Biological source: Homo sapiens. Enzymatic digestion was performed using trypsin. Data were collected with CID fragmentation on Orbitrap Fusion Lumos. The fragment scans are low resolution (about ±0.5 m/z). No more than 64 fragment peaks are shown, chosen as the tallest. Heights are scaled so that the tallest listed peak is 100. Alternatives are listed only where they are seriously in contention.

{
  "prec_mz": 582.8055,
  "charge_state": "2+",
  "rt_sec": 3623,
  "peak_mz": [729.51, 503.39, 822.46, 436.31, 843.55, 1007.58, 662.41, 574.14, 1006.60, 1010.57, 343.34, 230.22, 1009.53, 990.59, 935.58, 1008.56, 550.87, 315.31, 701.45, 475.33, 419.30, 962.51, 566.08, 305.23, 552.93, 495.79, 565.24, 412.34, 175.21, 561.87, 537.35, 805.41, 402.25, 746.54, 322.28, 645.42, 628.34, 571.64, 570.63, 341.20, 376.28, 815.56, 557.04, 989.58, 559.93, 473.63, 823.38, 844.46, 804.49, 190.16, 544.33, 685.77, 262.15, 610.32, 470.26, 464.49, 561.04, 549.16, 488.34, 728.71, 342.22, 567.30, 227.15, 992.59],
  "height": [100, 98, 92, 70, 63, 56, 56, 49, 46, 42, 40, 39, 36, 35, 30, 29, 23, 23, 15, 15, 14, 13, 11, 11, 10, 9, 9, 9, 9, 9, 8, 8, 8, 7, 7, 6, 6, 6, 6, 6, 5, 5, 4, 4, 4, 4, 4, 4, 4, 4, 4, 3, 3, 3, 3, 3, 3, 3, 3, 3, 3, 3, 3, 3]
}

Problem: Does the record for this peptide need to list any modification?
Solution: Yes, it bears a TMT 6/10/11-plex tag on the N-terminus and carbamidomethylation on C2.

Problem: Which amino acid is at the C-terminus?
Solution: Arginine [R].

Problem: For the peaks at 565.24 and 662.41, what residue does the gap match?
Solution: Observed 97.17, residue mass 97.05, matched to proline (P).

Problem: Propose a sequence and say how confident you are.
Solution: [TMT6plex]-LC[Carbamidomethyl]PENFR, probability 0.99

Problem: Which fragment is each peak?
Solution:
  175.21 y1
  322.28 y2
  436.31 y3
  565.24 y4
  662.41 y5
  822.46 y6
  343.34 b1
  503.39 b2
  729.51 b4
  843.55 b5
  990.59 b6
  305.23 y2-NH3
  419.30 y3-NH3
  645.42 y5-NH3
  804.49 y6-H2O
  805.41 y6-NH3
  315.31 a1
  475.33 a2
  701.45 a4
  815.56 a5
  574.14 precursor-H2O++
  823.38 y6 isotope
  844.46 b5 isotope

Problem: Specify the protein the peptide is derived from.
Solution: Protein polybromo-1 (PBRM1, Q86U86), residues 1046 to 1052.

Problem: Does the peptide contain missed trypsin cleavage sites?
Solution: Missed cleavages: none.

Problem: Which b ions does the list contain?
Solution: b1, b2, b4, b5 and b6.

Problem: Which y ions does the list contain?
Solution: y1, y2, y3, y4, y5 and y6.